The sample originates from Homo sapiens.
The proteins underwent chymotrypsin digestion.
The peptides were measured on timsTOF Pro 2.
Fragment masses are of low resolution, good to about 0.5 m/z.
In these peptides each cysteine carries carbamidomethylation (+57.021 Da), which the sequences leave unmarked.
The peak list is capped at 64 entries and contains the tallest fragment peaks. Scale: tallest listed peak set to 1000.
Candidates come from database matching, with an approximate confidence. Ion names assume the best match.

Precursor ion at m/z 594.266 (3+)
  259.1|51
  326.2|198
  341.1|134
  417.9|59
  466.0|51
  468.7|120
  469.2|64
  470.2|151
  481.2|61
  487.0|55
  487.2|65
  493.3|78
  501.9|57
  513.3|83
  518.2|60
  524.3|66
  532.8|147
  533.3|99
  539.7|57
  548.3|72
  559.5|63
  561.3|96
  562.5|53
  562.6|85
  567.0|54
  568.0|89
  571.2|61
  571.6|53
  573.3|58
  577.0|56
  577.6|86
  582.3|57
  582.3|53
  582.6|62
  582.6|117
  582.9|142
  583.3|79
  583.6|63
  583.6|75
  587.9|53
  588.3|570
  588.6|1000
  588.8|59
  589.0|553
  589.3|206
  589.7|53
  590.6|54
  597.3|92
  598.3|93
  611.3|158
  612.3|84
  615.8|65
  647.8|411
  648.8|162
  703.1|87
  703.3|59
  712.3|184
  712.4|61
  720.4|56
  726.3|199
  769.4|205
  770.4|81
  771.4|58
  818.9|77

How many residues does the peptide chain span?
15 residues.

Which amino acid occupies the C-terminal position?
Residue: methionine (M).

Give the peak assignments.
524.3 is y(4), 611.3 is y(5), 726.3 is y(6), 468.7 is y(8) 2+, 532.8 is y(9) 2+, 597.3 is y(10) 2+, 647.8 is y(11) 2+, 712.3 is y(12) 2+, 769.4 is y(13) 2+, 487.2 is b(4), 588.3 is b(5), 341.1 is b(3)-NH3, 470.2 is b(4)-NH3, 588.6 is precursor-H2O 3+, 612.3 is y(5) isotope

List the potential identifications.
QDNETEKPIDSETKM[+15.9949] 99%